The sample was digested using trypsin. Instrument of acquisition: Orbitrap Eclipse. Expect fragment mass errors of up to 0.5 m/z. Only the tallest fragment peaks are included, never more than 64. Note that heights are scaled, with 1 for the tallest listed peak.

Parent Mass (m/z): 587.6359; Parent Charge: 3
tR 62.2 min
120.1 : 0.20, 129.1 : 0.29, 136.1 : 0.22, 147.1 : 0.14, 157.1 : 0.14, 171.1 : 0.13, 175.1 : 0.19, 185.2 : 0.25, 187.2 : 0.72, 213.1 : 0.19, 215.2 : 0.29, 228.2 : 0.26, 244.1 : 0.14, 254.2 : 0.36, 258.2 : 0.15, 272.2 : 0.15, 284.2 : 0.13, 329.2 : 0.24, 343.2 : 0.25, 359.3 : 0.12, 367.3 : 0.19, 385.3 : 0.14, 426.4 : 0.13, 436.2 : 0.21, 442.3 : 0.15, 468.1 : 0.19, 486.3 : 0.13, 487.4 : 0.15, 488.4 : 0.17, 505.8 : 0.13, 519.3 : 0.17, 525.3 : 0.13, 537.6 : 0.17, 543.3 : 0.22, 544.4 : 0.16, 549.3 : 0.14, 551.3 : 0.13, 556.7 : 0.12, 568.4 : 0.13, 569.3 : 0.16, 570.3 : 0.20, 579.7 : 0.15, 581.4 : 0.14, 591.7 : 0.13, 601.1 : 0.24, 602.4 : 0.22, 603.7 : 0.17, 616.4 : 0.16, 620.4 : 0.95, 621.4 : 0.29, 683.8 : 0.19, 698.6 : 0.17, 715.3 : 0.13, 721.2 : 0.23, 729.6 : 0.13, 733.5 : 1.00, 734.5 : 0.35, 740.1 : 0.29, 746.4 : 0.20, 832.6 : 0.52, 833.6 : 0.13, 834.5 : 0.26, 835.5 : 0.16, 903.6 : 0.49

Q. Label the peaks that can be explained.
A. 147.1 (y1), 519.3 (y4), 620.4 (y5), 733.5 (y6), 367.3 (y6^2+), 834.5 (y7), 215.2 (b2), 329.2 (b3), 442.3 (b4), 543.3 (b5), 129.1 (y1-H2O), 258.2 (y2-NH3), 187.2 (a2), 621.4 (y5 13C), 734.5 (y6 13C), 835.5 (y7 13C)

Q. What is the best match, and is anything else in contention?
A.
#1 TLNLTPDATTLTDEQK - 99%

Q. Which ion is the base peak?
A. The peak at m/z 733.5 comes from y6, that is, the last 6 residues (LTDEQK), charge 1+.

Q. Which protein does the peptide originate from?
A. Mitochondrial import inner membrane translocase subunit TIM22 (TGME49_225710, A0A125YKI7), residues 65 to 80.

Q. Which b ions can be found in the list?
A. b2, b3, b4 and b5.